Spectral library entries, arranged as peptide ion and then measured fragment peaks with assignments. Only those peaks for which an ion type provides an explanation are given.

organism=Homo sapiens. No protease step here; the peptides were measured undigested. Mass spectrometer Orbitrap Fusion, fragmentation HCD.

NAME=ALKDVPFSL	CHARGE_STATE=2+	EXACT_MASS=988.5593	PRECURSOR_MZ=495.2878
|| peak_mz || height || ion ||
|| 84.08 || 999 || imm. K-NH3 ||
|| 86.10 || 790 || imm. L/I ||
|| 101.11 || 32 || imm. K ||
|| 120.08 || 288 || imm. F ||
|| 132.10 || 503 || y1 ||
|| 157.13 || 205 || a2 ||
|| 169.13 || 39 || internal VP-CO ||
|| 185.13 || 95 || b2 ||
|| 197.13 || 44 || internal VP ||
|| 201.12 || 133 || y2-H2O ||
|| 217.13 || 112 || internal PF-CO ||
|| 219.13 || 509 || y2 ||
|| 235.11 || 35 || internal FS ||
|| 244.13 || 46 || internal KD ||
|| 245.13 || 72 || internal PF ||
|| 312.69 || 38 || b6++ ||
|| 332.16 || 62 || internal PFS ||
|| 343.20 || 81 || internal KDV ||
|| 410.24 || 34 || b4-H2O ||
|| 428.25 || 112 || b4 ||
|| 429.74 || 166 || b8++ ||
|| 445.24 || 69 || y4-H2O ||
|| 463.26 || 294 || y4 ||
|| 486.28 || 133 || precursor-H2O++ ||
|| 499.33 || 62 || a5 ||
|| 527.32 || 448 || b5 ||
|| 624.37 || 59 || b6 ||
|| 743.44 || 41 || a7 ||
|| 771.44 || 354 || b7 ||
|| 805.44 || 159 || y7 ||
|| 840.46 || 34 || b8-H2O ||
|| 858.47 || 196 || b8 ||
$$$$
Confidence: high

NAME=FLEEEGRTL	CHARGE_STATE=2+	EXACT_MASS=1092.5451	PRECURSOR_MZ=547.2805
|| peak_mz || height || ion ||
|| 84.04 || 103 || imm. E-H2O ||
|| 86.10 || 579 || imm. L/I ||
|| 102.06 || 109 || imm. E ||
|| 112.09 || 48 || imm. R-NH3 ||
|| 120.08 || 708 || imm. F ||
|| 132.10 || 79 || y1 ||
|| 215.14 || 45 || y2-H2O ||
|| 233.15 || 39 || y2 ||
|| 233.17 || 472 || a2 ||
|| 243.14 || 59 || internal LE ||
|| 261.16 || 219 || b2 ||
|| 390.21 || 57 || b3 ||
|| 446.28 || 198 || y4 ||
|| 481.74 || 35 || b8++ ||
|| 501.24 || 47 || b4-H2O ||
|| 538.28 || 76 || precursor-H2O++ ||
|| 575.32 || 149 || y5 ||
|| 686.35 || 53 || y6-H2O ||
|| 704.36 || 503 || y6 ||
|| 815.40 || 117 || y7-H2O ||
|| 833.41 || 999 || y7 ||
|| 946.49 || 101 || y8 ||
|| 962.47 || 31 || b8 ||
$$$$
Confidence: high

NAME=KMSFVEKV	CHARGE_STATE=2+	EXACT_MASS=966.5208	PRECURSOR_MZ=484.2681
|| peak_mz || height || ion ||
|| 84.04 || 28 || imm. E-H2O ||
|| 84.08 || 999 || imm. K-NH3 ||
|| 101.11 || 45 || a1 ||
|| 102.05 || 28 || imm. E ||
|| 104.05 || 43 || imm. M ||
|| 118.09 || 53 || y1 ||
|| 120.08 || 109 || imm. F ||
|| 229.15 || 33 || y2-NH3 ||
|| 243.12 || 26 || b2-NH3 ||
|| 246.18 || 121 || y2 ||
|| 260.14 || 38 || b2 ||
|| 334.18 || 47 || internal SFV ||
|| 348.14 || 79 || internal MSF-H2O ||
|| 357.21 || 47 || y3-H2O ||
|| 366.15 || 41 || internal MSF ||
|| 375.22 || 50 || y3 ||
|| 463.22 || 32 || internal SFVE ||
|| 465.22 || 21 || internal MSFV ||
|| 474.29 || 22 || y4 ||
|| 475.26 || 30 || precursor-H2O++ ||
|| 475.75 || 126 || precursor-NH3++ ||
|| 494.24 || 21 || b4 ||
|| 565.32 || 22 || a5 ||
|| 593.31 || 47 || b5 ||
|| 690.38 || 28 || y6-H2O ||
|| 708.39 || 115 || y6 ||
|| 722.35 || 90 || b6 ||
|| 839.43 || 136 || y7 ||
|| 850.44 || 40 || b7 ||
$$$$
Confidence: high

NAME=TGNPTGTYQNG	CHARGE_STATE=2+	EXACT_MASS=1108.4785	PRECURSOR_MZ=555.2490
|| peak_mz || height || ion ||
|| 84.05 || 397 || imm. Q-NH3 ||
|| 87.06 || 620 || imm. N ||
|| 101.07 || 202 || imm. Q ||
|| 136.08 || 999 || imm. Y ||
|| 159.08 || 199 || b2 ||
|| 171.11 || 137 || internal PT-CO ||
|| 173.06 || 260 || y2-NH3 ||
|| 181.10 || 188 || internal PT-H2O ||
|| 190.08 || 650 || y2 ||
|| 199.11 || 147 || internal PT ||
|| 273.12 || 458 || b3 ||
|| 292.13 || 132 || internal YQ ||
|| 301.12 || 119 || y3-NH3 ||
|| 318.14 || 214 || y3 ||
|| 370.18 || 129 || b4 ||
|| 471.22 || 380 || b5 ||
|| 481.21 || 306 || y4 ||
|| 528.24 || 153 || b6 ||
|| 546.25 || 373 || precursor-H2O++ ||
|| 546.74 || 553 || precursor-NH3++ ||
|| 611.28 || 350 || b7-H2O ||
|| 612.27 || 172 || b7-NH3 ||
|| 629.30 || 468 || b7 ||
|| 639.28 || 378 || y6 ||
|| 774.35 || 251 || b8-H2O ||
|| 792.36 || 211 || b8 ||
|| 820.35 || 176 || y8-NH3 ||
|| 837.38 || 470 || y8 ||
|| 902.41 || 142 || b9-H2O ||
|| 903.40 || 122 || b9-NH3 ||
|| 920.42 || 417 || b9 ||
$$$$
Confidence: high

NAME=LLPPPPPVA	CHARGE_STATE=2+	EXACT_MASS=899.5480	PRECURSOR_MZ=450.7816
|| peak_mz || height || ion ||
|| 86.10 || 999 || imm. L/I ||
|| 90.05 || 356 || y1 ||
|| 167.12 || 85 || internal PP-CO ||
|| 169.13 || 100 || internal PV-CO ||
|| 189.12 || 57 || y2 ||
|| 195.11 || 336 || internal PP ||
|| 197.13 || 111 || internal PV ||
|| 199.18 || 668 || a2 ||
|| 211.14 || 45 || internal LP ||
|| 227.18 || 507 || b2 ||
|| 286.18 || 146 || y3 ||
|| 292.17 || 185 || internal PPP ||
|| 294.18 || 45 || internal PPV ||
|| 308.20 || 256 || internal LPP ||
|| 324.23 || 60 || b3 ||
|| 383.23 || 378 || y4 ||
|| 389.22 || 762 || internal PPPP ||
|| 391.23 || 123 || internal PPPV ||
|| 393.29 || 48 || a4 ||
|| 405.25 || 40 || internal LPPP ||
|| 421.28 || 235 || b4 ||
|| 480.28 || 300 || y5 ||
|| 486.27 || 88 || internal PPPPP ||
|| 488.29 || 54 || internal PPPPV ||
|| 490.34 || 50 || a5 ||
|| 518.33 || 279 || b5 ||
|| 577.33 || 173 || y6 ||
|| 585.34 || 601 || internal PPPPPV ||
|| 615.39 || 159 || b6 ||
|| 674.39 || 569 || y7 ||
$$$$
Confidence: high